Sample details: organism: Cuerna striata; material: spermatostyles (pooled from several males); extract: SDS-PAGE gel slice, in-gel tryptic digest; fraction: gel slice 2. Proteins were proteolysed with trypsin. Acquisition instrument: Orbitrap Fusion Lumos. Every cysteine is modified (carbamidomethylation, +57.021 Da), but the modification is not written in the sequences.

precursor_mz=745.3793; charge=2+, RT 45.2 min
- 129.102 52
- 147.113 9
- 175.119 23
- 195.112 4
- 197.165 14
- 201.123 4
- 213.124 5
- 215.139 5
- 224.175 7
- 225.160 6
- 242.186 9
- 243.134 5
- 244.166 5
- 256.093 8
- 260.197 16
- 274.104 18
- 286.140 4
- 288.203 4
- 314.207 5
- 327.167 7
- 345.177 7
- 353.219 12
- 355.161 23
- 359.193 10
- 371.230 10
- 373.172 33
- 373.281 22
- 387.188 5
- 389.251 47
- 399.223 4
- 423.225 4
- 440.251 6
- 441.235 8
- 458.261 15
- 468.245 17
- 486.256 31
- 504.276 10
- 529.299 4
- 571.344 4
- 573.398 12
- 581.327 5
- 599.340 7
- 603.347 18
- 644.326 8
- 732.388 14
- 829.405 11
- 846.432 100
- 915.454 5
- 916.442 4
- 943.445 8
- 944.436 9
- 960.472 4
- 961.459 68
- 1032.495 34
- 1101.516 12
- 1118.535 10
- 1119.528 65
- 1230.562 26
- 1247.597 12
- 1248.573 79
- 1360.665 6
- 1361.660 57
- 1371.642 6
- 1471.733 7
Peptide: KLESAN[+0.9840]NEVDTLR
How sure: 0.99
Formula: C61H104N18O25; Precursor error: +1.4 ppm; Backbone bonds with an ion: 12 of 12; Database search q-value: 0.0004; Precursor neutral mass: 1488.744 Da; Order not fixed by the main ion series: none
Fragment annotation: y1 (175.119) | internal TL (215.139) | b2-H2O (224.175) | b2-NH3 (225.160) | b2 (242.186) | internal LE (243.134) | internal SAN[+0.9840]-H2O (256.093) | internal SAN[+0.9840] (274.104) | y2 (288.203) | b3-H2O (353.219) | b3 (371.230) | y3 (389.251) | b4-H2O (440.251) | b4-NH3 (441.235) | b4 (458.261) | y4 (504.276) | b5 (529.299) | y5 (603.347) | b6 (644.326) | y6 (732.388) | y7-NH3 (829.405) | y7 (846.432) | y8-H2O (943.445) | y8-NH3 (944.436) | y8 (961.459) | y9 (1032.495) | b10 (1101.516) | y10 (1119.528) | y11-H2O (1230.562) | y11 (1248.573) | y12 (1361.660)